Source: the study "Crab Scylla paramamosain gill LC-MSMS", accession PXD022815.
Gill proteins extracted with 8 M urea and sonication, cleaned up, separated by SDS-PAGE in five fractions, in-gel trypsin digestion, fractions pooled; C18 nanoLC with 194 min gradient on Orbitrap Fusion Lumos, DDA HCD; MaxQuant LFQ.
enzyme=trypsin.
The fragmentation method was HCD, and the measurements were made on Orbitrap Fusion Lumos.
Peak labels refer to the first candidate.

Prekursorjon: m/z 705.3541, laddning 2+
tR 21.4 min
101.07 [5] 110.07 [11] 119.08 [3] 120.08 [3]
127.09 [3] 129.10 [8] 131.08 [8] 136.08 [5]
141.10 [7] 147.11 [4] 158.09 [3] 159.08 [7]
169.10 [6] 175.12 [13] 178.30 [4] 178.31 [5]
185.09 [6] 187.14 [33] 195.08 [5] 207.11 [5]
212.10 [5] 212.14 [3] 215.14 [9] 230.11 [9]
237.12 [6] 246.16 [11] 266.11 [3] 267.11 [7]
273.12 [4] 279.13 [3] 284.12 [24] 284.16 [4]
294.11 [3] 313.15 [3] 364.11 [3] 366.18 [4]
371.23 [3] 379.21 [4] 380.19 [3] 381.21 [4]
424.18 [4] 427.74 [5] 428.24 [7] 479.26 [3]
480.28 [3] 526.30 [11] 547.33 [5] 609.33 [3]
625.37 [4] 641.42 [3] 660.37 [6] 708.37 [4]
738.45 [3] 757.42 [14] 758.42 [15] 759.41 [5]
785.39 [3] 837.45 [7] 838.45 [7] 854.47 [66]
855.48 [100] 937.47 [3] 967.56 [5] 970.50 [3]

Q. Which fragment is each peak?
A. 175.12: y_1, 246.16: y_2, 660.37: y_6, 757.42: y_7, 379.21: y_7(2+), 854.47: y_8, 427.74: y_8(2+), 159.08: b_2, 273.12: b_3, 158.09: y_1-17, 837.45: y_8-17, 424.18: b_5-17, 131.08: a_2, 284.12: internal-PAD, 284.16: internal-PSV, 381.21: internal-PPSV, 480.28: internal-PPSVV, 609.33: internal-PPSVVE

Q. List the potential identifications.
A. SANPADPPSVVEAR (confidence 0.99)
Likely co-fragmented peptide: TITQTQLVHEIK/2 at m/z 705.90, with 147.11: y_1, 215.14: b_2, 526.30: y_4, 625.37: y_5, 738.45: y_6, 967.56: y_8